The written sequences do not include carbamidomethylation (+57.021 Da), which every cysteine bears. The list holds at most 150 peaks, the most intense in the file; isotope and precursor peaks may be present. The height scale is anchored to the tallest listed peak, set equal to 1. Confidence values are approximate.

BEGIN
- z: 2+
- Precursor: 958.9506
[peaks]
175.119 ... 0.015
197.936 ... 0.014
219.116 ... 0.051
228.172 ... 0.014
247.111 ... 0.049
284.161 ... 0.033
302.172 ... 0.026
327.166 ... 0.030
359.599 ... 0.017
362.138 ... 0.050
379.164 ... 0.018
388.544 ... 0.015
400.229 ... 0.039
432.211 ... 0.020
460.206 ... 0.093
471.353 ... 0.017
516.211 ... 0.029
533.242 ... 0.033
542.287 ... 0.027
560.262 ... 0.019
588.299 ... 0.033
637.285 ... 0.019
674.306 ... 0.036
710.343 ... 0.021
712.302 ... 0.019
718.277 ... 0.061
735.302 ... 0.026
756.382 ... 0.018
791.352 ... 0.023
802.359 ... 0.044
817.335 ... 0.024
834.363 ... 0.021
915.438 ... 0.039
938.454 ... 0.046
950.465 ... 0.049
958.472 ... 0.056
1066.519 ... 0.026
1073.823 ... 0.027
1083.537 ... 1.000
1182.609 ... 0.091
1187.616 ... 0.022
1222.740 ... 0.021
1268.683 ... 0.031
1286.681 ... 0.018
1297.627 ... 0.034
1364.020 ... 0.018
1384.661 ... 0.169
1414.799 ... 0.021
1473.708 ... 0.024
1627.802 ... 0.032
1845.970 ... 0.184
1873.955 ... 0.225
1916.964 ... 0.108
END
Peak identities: y1 +R = 175.12; y3 +PQ = 400.23; y4 +C = 560.26; y5 +N = 674.31; y6 +Q = 802.36; y7 +L = 915.44; y9 +PA = 1083.54; y10 +V = 1182.61; y11 +D = 1297.63; y12 +S = 1384.66; b2 +M[+15.9949]V = 247.11; b3 +D = 362.14; b4 +K[+43.0058] = 533.24; b6 +SD = 735.30; b7 +V = 834.36; y9-17 = 1066.52; b4-17 = 516.21; b6-17 = 718.28; b7-17 = 817.34; b9-64 = 938.45; a2 = 219.12
Possible sequences:
1. M[+15.9949]VDK[+43.0058]SDVPALQNCPQR: probable, 90%
Modifications: oxidation on M1 and carbamylation on K4
Calculated mass: 1915.8880 Da
Matched intensity: 60%
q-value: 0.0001
Taxon: Pseudomonas aeruginosa
Order not shown by the fragments: M1-V2, P8-A9, P14-Q15

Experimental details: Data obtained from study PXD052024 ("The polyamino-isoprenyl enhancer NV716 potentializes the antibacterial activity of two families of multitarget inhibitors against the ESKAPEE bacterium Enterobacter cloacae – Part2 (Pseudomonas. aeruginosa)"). Source organism: Pseudomonas aeruginosa BWHPSA046. Sample conditions: strain: PAO1; material: total cell lysate; extract: streptavidin enrichment of desthiobiotin-clicked proteins. The proteins were cleaved with trypsin. The mass spectrometer was Q Exactive Plus. Where isotope peaks gave a fragment's charge, it was converted to its singly charged m/z.